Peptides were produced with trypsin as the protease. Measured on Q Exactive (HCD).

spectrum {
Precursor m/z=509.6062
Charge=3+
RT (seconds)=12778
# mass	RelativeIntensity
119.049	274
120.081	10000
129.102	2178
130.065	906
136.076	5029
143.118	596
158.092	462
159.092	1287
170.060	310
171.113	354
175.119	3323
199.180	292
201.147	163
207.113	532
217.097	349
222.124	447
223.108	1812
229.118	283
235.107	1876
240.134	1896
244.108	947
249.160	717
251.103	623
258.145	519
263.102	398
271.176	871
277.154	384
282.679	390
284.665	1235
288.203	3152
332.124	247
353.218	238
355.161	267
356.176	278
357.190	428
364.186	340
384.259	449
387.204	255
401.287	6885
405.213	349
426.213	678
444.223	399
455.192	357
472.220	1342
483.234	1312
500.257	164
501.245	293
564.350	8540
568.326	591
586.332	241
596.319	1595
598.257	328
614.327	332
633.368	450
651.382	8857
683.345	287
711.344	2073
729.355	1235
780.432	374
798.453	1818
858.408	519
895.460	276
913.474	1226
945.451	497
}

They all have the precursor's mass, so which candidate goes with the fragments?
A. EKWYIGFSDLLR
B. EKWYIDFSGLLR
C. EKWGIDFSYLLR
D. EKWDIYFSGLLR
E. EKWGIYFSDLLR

C: EKWGIDFSYLLR. Match counts for b and y ions: 6 for A, 6 for B, 14 for C, 6 for D and 9 for E.

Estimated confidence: almost certain
Interpreted peaks: 120.081 [imm. F] | 136.076 [imm. Y] | 143.118 [internal GI-CO] | 158.092 [y1-NH3] | 159.092 [imm. W] | 171.113 [internal GI] | 175.119 [y1] | 201.147 [y3++] | 207.113 [internal FS-CO] | 217.097 [internal FS-H2O] | 223.108 [internal SY-CO] | 229.118 [internal ID] | 235.107 [internal FS] | 240.134 [b2-H2O] | 244.108 [internal WG] | 249.160 [internal YL-CO] | 251.103 [internal SY] | 258.145 [b2] | 263.102 [internal DF] | 271.176 [y2-NH3] | 277.154 [internal YL] | 282.679 [y4++] | 288.203 [y2] | 356.176 [b6-H2O++] | 357.190 [internal WGI] | 364.186 [internal SYL] | 384.259 [y3-NH3] | 401.287 [y3] | 426.213 [b3-H2O] | 444.223 [b3] | 472.220 [internal WGID] | 483.234 [b4-H2O] | 501.245 [b4] | 564.350 [y4] | 586.332 [a5] | 596.319 [b5-H2O] | 614.327 [b5] | 633.368 [y5-H2O] | 651.382 [y5] | 711.344 [b6-H2O] | 729.355 [b6] | 780.432 [y6-H2O] | 798.453 [y6] | 858.408 [b7-H2O] | 895.460 [y7-H2O] | 913.474 [y7] | 945.451 [b8-H2O]